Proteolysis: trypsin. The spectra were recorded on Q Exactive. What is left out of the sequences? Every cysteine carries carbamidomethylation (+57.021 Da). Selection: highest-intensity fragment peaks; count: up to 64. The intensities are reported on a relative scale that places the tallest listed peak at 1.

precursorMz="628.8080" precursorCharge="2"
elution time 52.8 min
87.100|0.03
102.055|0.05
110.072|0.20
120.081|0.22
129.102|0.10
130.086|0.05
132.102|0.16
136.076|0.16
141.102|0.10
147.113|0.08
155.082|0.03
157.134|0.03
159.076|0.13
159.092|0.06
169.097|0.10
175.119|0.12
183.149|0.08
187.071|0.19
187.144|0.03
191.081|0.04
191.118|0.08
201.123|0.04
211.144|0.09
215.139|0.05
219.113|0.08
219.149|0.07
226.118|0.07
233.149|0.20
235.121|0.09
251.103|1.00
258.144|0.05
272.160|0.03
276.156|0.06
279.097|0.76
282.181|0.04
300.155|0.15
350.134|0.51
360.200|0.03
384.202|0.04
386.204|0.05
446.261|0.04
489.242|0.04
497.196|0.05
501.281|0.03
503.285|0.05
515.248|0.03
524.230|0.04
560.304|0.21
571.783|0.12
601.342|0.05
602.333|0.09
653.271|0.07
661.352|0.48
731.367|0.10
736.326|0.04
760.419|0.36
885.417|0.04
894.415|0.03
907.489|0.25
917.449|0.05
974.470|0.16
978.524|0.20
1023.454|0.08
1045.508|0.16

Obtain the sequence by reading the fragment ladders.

The 2+ precursor at m/z 628.8080 corresponds to a neutral mass of 1255.601 Da.

Series: y; read from: C-terminus; start: water plus a proton (19.018):
y1 147.113: +128.095 = K
y2 276.156: +129.043 = E
y4 446.261: +170.105 = a mass that would fit A + V, or G + L/I
y5 503.285: +57.024 = G
y6 560.304: +57.019 = G
y7 661.352: +101.048 = T
y8 760.419: +99.067 = V
y9 907.489: +147.070 = F
y10 978.524: +71.035 = A
What remains between the final y ion and the whole peptide (MH+)? 278.08 = a mass that would fit D + Y, or M + M(+15.99)

Series: b; read from: N-terminus; start: a proton (1.007):
b2 279.097: +278.090 = a mass that would fit D + Y, or F + M, or M + M(+15.99)
b3 350.134: +71.037 = A

These singly charged ions give only part of the sequence: [278.090]AFVTGG[170.105]EK.

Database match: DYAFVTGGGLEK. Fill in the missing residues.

- DY: calculated 278.090, observed 278.090
- GL: calculated 170.106, observed 170.105
The peptide's calculated mass is 1255.608 Da.

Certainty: 0.90
Matched peaks: E immonium 102.06; F immonium 120.08; y1-H2O 129.10; y1-NH3 130.09; Y immonium 136.08; y1 147.11; internal TG 159.08; internal AF-CO 191.12; internal VT 201.12; internal AF 219.11; a2 251.10; y2-H2O 258.14; y2 276.16; b2 279.10; internal GLE 300.16; b3 350.13; y4 446.26; y5 503.29; y6 560.30; y7 661.35; b7-H2O 736.33; y8 760.42; y9 907.49; y10 978.52